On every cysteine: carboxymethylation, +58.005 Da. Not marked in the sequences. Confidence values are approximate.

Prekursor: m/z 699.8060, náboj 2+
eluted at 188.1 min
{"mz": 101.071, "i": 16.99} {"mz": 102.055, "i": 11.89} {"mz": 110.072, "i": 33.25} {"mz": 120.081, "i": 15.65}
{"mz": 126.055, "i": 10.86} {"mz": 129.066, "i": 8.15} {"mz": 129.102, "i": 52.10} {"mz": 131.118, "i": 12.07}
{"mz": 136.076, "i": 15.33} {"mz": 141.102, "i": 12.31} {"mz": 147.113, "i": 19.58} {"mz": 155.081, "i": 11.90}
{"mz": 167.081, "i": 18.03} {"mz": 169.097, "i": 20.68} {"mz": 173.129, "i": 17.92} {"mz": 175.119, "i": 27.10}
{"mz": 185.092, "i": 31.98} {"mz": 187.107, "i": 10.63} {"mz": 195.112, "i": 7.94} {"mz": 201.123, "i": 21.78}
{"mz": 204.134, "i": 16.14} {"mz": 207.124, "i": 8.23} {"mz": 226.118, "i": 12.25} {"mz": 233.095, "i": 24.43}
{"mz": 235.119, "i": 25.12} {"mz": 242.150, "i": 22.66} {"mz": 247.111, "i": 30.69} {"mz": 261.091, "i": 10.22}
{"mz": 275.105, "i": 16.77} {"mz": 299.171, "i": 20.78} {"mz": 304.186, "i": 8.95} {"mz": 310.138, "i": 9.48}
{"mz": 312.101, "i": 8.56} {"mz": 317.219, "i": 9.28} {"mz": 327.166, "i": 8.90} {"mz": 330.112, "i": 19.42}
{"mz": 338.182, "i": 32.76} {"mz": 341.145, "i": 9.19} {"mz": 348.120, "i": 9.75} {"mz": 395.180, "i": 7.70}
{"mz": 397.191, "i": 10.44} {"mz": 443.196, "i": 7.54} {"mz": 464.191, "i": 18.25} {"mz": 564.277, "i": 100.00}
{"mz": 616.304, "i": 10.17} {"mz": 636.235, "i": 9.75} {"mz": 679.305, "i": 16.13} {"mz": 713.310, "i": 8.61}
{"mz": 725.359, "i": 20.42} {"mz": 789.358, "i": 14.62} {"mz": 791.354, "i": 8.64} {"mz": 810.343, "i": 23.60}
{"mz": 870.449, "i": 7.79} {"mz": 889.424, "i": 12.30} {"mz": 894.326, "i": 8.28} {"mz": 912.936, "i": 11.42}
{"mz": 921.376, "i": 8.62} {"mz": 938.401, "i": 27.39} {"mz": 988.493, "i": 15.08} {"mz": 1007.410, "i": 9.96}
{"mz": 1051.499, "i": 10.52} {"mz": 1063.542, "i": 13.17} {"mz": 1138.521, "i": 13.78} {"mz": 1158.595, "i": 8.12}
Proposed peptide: EMSLQMDPEYR (0.99)
Chemical formula: C58H91N15O21S2; Theoretical neutral mass: 1397.5955 Da; Mass error: +1.4 ppm; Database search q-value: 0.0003; Precursor neutral mass: 1397.597 Da; Cleavage: one end was not made by the enzyme
Ions assigned:
{"mz": 101.071, "i": 16.99}(immonium Q) {"mz": 102.055, "i": 11.89}(a1) {"mz": 110.072, "i": 33.25}(n/a) {"mz": 120.081, "i": 15.65}(n/a)
{"mz": 126.055, "i": 10.86}(n/a) {"mz": 129.066, "i": 8.15}(n/a) {"mz": 129.102, "i": 52.10}(n/a) {"mz": 131.118, "i": 12.07}(n/a)
{"mz": 136.076, "i": 15.33}(immonium Y) {"mz": 141.102, "i": 12.31}(n/a) {"mz": 147.113, "i": 19.58}(n/a) {"mz": 155.081, "i": 11.90}(n/a)
{"mz": 167.081, "i": 18.03}(n/a) {"mz": 169.097, "i": 20.68}(n/a) {"mz": 173.129, "i": 17.92}(n/a) {"mz": 175.119, "i": 27.10}(y1)
{"mz": 185.092, "i": 31.98}(n/a) {"mz": 187.107, "i": 10.63}(n/a) {"mz": 195.112, "i": 7.94}(n/a) {"mz": 201.123, "i": 21.78}(n/a)
{"mz": 204.134, "i": 16.14}(n/a) {"mz": 207.124, "i": 8.23}(n/a) {"mz": 226.118, "i": 12.25}(n/a) {"mz": 233.095, "i": 24.43}(a2)
{"mz": 235.119, "i": 25.12}(n/a) {"mz": 242.150, "i": 22.66}(n/a) {"mz": 247.111, "i": 30.69}(n/a) {"mz": 261.091, "i": 10.22}(b2)
{"mz": 275.105, "i": 16.77}(n/a) {"mz": 299.171, "i": 20.78}(n/a) {"mz": 304.186, "i": 8.95}(n/a) {"mz": 310.138, "i": 9.48}(n/a)
{"mz": 312.101, "i": 8.56}(n/a) {"mz": 317.219, "i": 9.28}(n/a) {"mz": 327.166, "i": 8.90}(n/a) {"mz": 330.112, "i": 19.42}(b3-H2O)
{"mz": 338.182, "i": 32.76}(y2) {"mz": 341.145, "i": 9.19}(n/a) {"mz": 348.120, "i": 9.75}(b3) {"mz": 395.180, "i": 7.70}(n/a)
{"mz": 397.191, "i": 10.44}(n/a) {"mz": 443.196, "i": 7.54}(b4-H2O) {"mz": 464.191, "i": 18.25}(n/a) {"mz": 564.277, "i": 100.00}(y4)
{"mz": 616.304, "i": 10.17}(n/a) {"mz": 636.235, "i": 9.75}(n/a) {"mz": 679.305, "i": 16.13}(y5) {"mz": 713.310, "i": 8.61}(n/a)
{"mz": 725.359, "i": 20.42}(n/a) {"mz": 789.358, "i": 14.62}(n/a) {"mz": 791.354, "i": 8.64}(n/a) {"mz": 810.343, "i": 23.60}(y6)
{"mz": 870.449, "i": 7.79}(n/a) {"mz": 889.424, "i": 12.30}(n/a) {"mz": 894.326, "i": 8.28}(n/a) {"mz": 912.936, "i": 11.42}(n/a)
{"mz": 921.376, "i": 8.62}(y7-NH3) {"mz": 938.401, "i": 27.39}(y7) {"mz": 988.493, "i": 15.08}(n/a) {"mz": 1007.410, "i": 9.96}(n/a)
{"mz": 1051.499, "i": 10.52}(y8) {"mz": 1063.542, "i": 13.17}(n/a) {"mz": 1138.521, "i": 13.78}(y9) {"mz": 1158.595, "i": 8.12}(n/a)

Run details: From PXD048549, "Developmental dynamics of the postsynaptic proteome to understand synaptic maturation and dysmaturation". The study covers Callithrix jacchus and Mus musculus. Experimental condition: health: normal; time: adult; extract: postsynaptic density fraction. Protease used: trypsin. MS instrument: Q Exactive HF-X | fragmentation: HCD.